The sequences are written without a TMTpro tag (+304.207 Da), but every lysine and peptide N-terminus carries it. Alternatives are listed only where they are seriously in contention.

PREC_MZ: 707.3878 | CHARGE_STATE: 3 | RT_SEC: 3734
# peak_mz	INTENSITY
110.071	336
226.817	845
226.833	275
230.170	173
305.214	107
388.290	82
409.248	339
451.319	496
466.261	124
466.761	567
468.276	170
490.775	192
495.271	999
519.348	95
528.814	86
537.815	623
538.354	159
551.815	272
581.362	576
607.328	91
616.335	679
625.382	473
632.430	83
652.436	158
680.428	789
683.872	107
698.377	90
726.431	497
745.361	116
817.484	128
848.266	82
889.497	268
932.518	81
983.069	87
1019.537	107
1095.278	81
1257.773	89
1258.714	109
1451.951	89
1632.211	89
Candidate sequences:
1. YLVHDGLEYTSSK (very high, 99%)
Calculated mass: 2119.1447 Da | Precursor mass error: -1.5 ppm | Matched intensity: 66% | Protein's organism: Bdellovibrio bacteriovorus
Interpreted peaks:
110.071 imm. H
305.214 tag ion
409.248 b4^2
451.319 y1
466.761 b5^2
468.276 b1
495.271 b6^2
538.354 y2
551.815 b7^2
581.362 b2
607.328 b8-H2O^2
616.335 b8^2
625.382 y3
652.436 a3
680.428 b3
726.431 y4
817.484 b4
889.497 y5
932.518 b5

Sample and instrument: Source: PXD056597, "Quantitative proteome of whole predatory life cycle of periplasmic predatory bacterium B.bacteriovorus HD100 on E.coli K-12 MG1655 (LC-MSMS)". The analysed material came from Bdellovibrio bacteriovorus HD100. Proteins were proteolysed with trypsin. Source instrument: Orbitrap Fusion Lumos.